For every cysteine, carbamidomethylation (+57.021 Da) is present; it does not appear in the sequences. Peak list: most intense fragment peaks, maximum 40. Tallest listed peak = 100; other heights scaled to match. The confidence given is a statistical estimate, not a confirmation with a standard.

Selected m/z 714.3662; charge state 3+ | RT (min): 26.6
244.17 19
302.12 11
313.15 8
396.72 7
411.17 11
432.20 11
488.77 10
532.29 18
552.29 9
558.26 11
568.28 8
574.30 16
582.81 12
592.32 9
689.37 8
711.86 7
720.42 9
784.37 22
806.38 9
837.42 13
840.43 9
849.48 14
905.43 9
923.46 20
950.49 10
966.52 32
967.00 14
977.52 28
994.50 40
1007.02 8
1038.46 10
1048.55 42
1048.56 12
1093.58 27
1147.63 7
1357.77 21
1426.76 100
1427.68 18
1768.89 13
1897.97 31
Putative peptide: AHSDKSGTPLVAEEKFAEPK (90%)
Mods: none
Calculated monoisotopic mass: 2140.0800 Da
Precursor mass error: -1.5 ppm
Intensity explained: 47%
Order not fixed by the main ion series: A1-H2, S3-D4, K5-T8, P9-L10, K15-A17, P19-K20
Matched peaks:
1048.55,y9
994.50,b10
1897.97,b18
977.52,y8
1093.58,b11
784.37,b8
1357.77,y12
244.17,y2
574.30,y10++
967.00,y18++
1768.89,b17
582.81,b12++
411.17,b4
432.20,b9-H2O++
840.43,b16-H2O++
711.86,b14++
1147.63,y10

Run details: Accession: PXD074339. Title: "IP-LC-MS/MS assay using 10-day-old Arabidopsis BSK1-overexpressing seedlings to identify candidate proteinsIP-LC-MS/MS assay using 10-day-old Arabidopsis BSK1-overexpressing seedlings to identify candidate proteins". The sample was prepared from Arabidopsis thaliana. Recorded for this sample: material: seedlings; time: 10 days; extract: anti-GFP immunoprecipitation. The proteins underwent trypsin digestion. Instrument: timsTOF Pro; fragmentation: CID.